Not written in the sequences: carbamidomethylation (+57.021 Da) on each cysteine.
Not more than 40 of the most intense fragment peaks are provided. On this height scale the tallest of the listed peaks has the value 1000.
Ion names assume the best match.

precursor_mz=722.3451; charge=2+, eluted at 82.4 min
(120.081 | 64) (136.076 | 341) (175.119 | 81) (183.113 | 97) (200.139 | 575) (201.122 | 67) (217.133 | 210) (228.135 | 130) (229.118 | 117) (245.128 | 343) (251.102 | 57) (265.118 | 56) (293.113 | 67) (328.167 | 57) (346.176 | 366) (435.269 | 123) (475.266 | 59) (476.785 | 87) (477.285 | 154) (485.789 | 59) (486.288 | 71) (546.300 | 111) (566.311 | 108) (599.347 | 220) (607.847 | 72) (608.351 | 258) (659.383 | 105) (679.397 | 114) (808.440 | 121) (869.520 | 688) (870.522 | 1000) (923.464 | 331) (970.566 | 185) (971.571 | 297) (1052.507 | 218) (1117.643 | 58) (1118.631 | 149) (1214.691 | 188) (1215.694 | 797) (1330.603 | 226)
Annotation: 120.081 [imm F] | 136.076 [imm Y] | 175.119 [y(1)] | 201.122 [a(2)] | 229.118 [b(2)] | 435.269 [y(3)] | 566.311 [y(4)] | 679.397 [y(5)] | 808.440 [y(6)] | 923.464 [y(7)] | 1052.507 [y(8)] | 1330.603 [y(10)]
Sequence: IDYEDELMFLR
Posterior probability: 0.99
Monoisotopic mass: 1442.6752 Da | Share of listed intensity explained: 23% | Backbone bonds with an ion: 9 of 10 | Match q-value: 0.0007 | Precursor neutral mass: 1442.676 Da | Order not shown by the fragments: F9-L10
Probable second peptide in the scan: NLPFTPILASVNR (2+, m/z 721.41): 228.135 [b(2)] | 546.300 [y(5)] | 659.383 [y(6)] | 869.520 [y(8)] | 970.566 [y(9)] | 1117.643 [y(10)] | 1214.691 [y(11)]

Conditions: Sample from Rattus norvegicus. Experimental condition: material: decellularized polycaprolactone fiber reinforced biotube. The protease used was trypsin. Data were collected with HCD fragmentation on Orbitrap Fusion.